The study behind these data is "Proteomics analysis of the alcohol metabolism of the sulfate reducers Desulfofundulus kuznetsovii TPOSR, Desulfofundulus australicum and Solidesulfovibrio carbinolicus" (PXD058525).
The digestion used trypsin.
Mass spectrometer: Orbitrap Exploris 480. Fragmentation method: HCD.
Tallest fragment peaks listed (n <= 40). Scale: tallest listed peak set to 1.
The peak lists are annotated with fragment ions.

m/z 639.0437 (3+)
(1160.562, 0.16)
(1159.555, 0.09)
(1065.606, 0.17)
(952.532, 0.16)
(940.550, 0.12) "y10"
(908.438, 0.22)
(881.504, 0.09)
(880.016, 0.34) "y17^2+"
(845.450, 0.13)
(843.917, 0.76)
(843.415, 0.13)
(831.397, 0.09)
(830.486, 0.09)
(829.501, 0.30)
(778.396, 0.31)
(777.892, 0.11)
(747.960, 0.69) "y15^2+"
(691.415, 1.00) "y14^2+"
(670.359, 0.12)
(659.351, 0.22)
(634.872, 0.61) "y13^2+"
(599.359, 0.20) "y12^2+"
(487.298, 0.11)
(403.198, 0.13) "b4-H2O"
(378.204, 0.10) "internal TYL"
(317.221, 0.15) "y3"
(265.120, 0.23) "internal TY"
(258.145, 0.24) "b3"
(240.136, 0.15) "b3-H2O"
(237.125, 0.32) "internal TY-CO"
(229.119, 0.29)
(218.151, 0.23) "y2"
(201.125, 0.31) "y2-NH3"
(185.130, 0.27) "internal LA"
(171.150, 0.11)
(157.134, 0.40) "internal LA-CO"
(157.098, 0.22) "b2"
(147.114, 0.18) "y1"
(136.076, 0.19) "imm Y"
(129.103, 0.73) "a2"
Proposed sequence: GVTYLLATRPDVAGAIVAK
Conf.: 99%
Other candidates: n/a
Mass error: +8.0 ppm
Intensity explained: 65%
From protein: Chemotaxis protein (C3Y92_16585, A0A4P6HNF8)
Protein positions: 64-82